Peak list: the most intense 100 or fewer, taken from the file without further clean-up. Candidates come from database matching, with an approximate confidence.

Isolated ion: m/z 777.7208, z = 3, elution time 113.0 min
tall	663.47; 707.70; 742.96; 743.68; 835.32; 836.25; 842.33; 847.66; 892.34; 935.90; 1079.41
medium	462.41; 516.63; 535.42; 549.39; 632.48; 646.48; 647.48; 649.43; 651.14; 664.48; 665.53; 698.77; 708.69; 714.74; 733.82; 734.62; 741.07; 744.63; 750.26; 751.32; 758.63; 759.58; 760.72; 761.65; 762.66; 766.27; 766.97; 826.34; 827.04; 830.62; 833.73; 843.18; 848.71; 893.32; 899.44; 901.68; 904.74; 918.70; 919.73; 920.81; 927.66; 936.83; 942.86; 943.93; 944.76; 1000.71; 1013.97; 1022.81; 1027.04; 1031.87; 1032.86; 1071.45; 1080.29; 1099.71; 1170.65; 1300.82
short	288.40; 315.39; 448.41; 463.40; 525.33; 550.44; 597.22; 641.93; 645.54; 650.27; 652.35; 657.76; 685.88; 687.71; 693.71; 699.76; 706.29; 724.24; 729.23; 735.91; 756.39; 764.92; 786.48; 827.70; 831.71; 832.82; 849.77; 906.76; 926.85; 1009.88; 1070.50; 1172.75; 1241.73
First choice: DKAPGQLEC(cam)ETAIAALNSC(pam)LR
P(correct): 90%
Modified residues: carbamidomethylation on C9 and propionamide on C19 | Calculated monoisotopic mass: 2330.1359 Da | Precursor error: +2.0 ppm | Matched intensity: 49% | Bond coverage: 9 of 20
Peaks accounted for: 835.32: b16++, 742.96: b14++, 707.70: b13++, 663.47: y5, 1079.41: b20++, 935.90: b18++, 892.34: b17++, 847.66: y7, 918.70: y8, 759.58: y6-NH3, 462.41: y3, 646.48: y5-NH3, 549.39: y4, 848.71: y7 isotope, 651.14: b12++, 664.48: y5 isotope, 919.73: y8 isotope, 1022.81: b19++, 901.68: y8-NH3, 647.48: y5-NH3 isotope, 1300.82: b12, 645.54: y5-H2O, 288.40: y2, 550.44: y4 isotope, 463.40: y3 isotope, 315.39: b3

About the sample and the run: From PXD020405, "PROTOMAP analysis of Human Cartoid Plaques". The sample originates from Homo sapiens. Recorded for this sample: material: carotid atherosclerotic plaque tissue; clinical group: carotid atherosclerosis; method: SDS-PAGE in-gel tryptic digest, label-free LC-MS/MS; fraction: gel band 2. The peptides come from proteins digested with trypsin. Which fragmentation method? CID. Fragment tolerance: 0.5 m/z.